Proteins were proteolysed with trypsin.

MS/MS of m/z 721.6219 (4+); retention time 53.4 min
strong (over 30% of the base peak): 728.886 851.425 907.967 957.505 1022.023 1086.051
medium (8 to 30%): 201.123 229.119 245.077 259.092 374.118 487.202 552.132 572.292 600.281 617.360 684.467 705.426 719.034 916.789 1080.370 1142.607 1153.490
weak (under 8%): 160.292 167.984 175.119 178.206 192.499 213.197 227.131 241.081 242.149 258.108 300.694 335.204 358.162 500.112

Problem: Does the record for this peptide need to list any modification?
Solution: No, none to report.

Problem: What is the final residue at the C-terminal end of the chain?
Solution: That is arginine (R).

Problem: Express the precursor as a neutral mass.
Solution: The neutral mass is 2882.458 Da, from (m/z − 1.00728) × 4.

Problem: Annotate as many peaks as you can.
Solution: 175.12: y1; 617.36: y5; 728.89: y12^2; 851.43: y14^2; 907.97: y15^2; 957.51: y16^2; 1022.02: y17^2; 1086.05: y18^2; 229.12: b2; 358.16: b3; 487.20: b4; 600.28: b5; 201.12: a2; 572.29: a5; 241.08: EE-H2O internal; 242.15: LQ internal; 245.08: DE internal; 258.11: QE internal; 259.09: EE internal; 374.12: DEE internal

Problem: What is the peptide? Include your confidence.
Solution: IDEEILQEVINMGFDRNHLIESLR, probability 99%